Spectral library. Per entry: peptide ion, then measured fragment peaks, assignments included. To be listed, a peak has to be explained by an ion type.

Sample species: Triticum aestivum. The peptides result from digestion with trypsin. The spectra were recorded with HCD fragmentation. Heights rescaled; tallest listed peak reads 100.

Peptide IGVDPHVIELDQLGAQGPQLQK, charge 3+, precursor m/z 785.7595
    110.072: 11 H immonium
    129.066: 7 int. GA
    129.103: 23 y1-18
    130.087: 17 y1-17
    147.113: 17 y1
    171.113: 21 b2
    226.120: 14 int. PQ
    229.118: 7 int. LD
    235.121: 20 int. PH
    242.151: 13 int. QL
    244.094: 15 int. DQ
    257.162: 11 y2-18
    258.146: 13 y2-17
    275.173: 14 y2
    283.141: 17 int. QGP
    334.190: 9 int. PHV
    339.204: 7 int. PQL
    385.210: 13 b4
    388.255: 15 y3
    396.225: 8 int. GPQL
    447.274: 11 int. PHVI
    467.265: 8 int. PQLQ
    479.260: 7 int. HVIE
    480.766: 8 b9^2
    576.317: 12 int. PHVIE
    594.821: 11 b11^2
    595.321: 12 b11^2 isotope
    613.368: 27 y5
    619.322: 13 b6
    653.364: 7 y6-17
    670.390: 69 y6
    689.403: 8 int. PHVIEL
    690.397: 12 a7
    718.389: 27 b7
    781.424: 30 y7-17
    798.447: 15 y7
    831.472: 17 b8
    869.492: 17 y8
    926.509: 100 y9
    960.519: 31 b9
    1039.589: 19 y10
    1073.609: 16 b10
    1188.629: 38 b11
    1316.686: 25 b12
Match confidence: high, 99%

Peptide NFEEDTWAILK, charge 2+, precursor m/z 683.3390
    120.081: 100 F immonium
    129.103: 27 y1-18
    130.087: 14 y1-17
    147.113: 24 y1
    159.093: 6 W immonium
    234.124: 31 a2
    245.096: 5 b2-17
    260.197: 8 y2
    262.118: 7 b2
    373.283: 5 y3
    391.162: 5 b3
    444.320: 5 y4
    731.454: 5 y6
    846.484: 5 y7
    975.521: 9 y8
    1104.562: 9 y9
Match confidence: high, 99%

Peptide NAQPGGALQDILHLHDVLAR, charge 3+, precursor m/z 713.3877
    110.072: 21 H immonium
    155.082: 8 int. PG
    158.093: 40 a2
    175.120: 30 y1
    186.088: 44 b2
    212.104: 12 int. PGG
    246.157: 6 y2
    283.141: 31 int. QPG
    296.136: 9 b3-18
    297.119: 24 b3-17
    314.147: 60 b3
    394.173: 12 b4-17
    396.225: 12 int. PGGAL
    458.310: 32 y4
    480.775: 9 y8^2
    524.285: 12 int. PGGALQ
    573.337: 14 y5
    593.860: 7 y10^2
    651.372: 6 y11^2
    706.887: 11 y12-17^2
    710.396: 41 y6
    715.400: 9 y12^2
    771.943: 14 y13^2
    823.482: 34 y7
    835.970: 10 y15^2
    864.486: 21 y16^2
    904.505: 13 y17-17^2
    913.011: 100 y17^2
    960.540: 51 y8
    968.531: 10 y18-17^2
    1073.626: 36 y9
    1186.710: 19 y10
    1301.738: 24 y11
    1429.794: 18 y12
Match confidence: high, 99%

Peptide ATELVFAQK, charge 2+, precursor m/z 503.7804
    120.081: 100 F immonium
    129.102: 92 y1-18
    130.087: 50 y1-17
    145.098: 70 a2
    147.113: 72 y1
    155.082: 58 b2-18
    173.092: 45 b2
    257.162: 21 y2-18
    258.145: 33 y2-17
    275.173: 20 y2
    284.125: 40 b3-18
    302.135: 17 b3
    346.209: 47 y3
    493.278: 82 y4
    592.343: 67 y5
    705.428: 60 y6
    816.464: 20 y7-18
    834.474: 31 y7
Match confidence: high, 99%